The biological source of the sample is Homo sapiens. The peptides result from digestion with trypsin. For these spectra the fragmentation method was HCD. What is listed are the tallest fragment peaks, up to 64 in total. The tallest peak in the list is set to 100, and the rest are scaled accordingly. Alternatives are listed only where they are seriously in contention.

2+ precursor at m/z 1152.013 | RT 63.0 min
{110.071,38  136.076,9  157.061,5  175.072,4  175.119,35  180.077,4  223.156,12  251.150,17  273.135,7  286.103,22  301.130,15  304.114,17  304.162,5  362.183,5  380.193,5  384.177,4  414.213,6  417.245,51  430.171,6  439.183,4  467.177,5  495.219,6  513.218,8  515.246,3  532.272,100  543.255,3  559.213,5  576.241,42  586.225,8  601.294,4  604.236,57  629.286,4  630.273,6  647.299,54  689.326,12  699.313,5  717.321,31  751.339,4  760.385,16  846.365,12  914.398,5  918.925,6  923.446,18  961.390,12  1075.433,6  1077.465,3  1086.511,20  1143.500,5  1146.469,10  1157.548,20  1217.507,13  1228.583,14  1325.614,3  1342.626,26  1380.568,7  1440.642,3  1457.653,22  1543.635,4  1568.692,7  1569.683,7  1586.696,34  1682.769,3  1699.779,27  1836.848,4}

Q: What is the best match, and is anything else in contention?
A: SSEYHLEDNAAYYLN(deam)DLER
ID confidence: very high, 99%
Alternatives: n/a

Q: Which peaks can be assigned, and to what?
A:
110.07,Imm-H
136.08,Imm-Y
157.06,b_2-H2O
175.07,b_2
175.12,y_1
223.16,int. HL-CO
251.15,int. HL
273.14,int. YH-CO
286.10,b_3-H2O
301.13,int. YH
304.11,b_3
304.16,y_2
362.18,int. HLE-H2O
380.19,int. HLE
414.21,int. YHL
417.25,y_3
430.17,int. EYH
439.18,a_4
467.18,b_4
495.22,int. HLED
515.25,y_4-NH3
532.27,y_4
543.26,int. EYHL
576.24,a_5
586.23,b_5-H2O
604.24,b_5
629.29,y_5-H2O
630.27,y_5-NH3
647.30,y_5
689.33,a_6
699.31,b_6-H2O
717.32,b_6
760.39,y_6
846.37,b_7
918.93,y_15^2+
923.45,y_7
961.39,b_8
1075.43,b_9
1086.51,y_8
1143.50,prec-NH3^2+
1146.47,b_10
1157.55,y_9
1217.51,b_11
1228.58,y_10
1342.63,y_11
1380.57,b_12
1457.65,y_12
1543.64,b_13
1568.69,y_13-H2O
1569.68,y_13-NH3
1586.70,y_13
1682.77,y_14-NH3
1699.78,y_14
1836.85,y_15

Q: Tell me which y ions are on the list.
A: y1, y2, y3, y4, y5, y6, y7, y8, y9, y10, y11, y12, y13, y14 and y15.

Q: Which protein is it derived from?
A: Guanine nucleotide-binding protein G(z) subunit alpha (GNAZ, P19086), residues 144 to 162.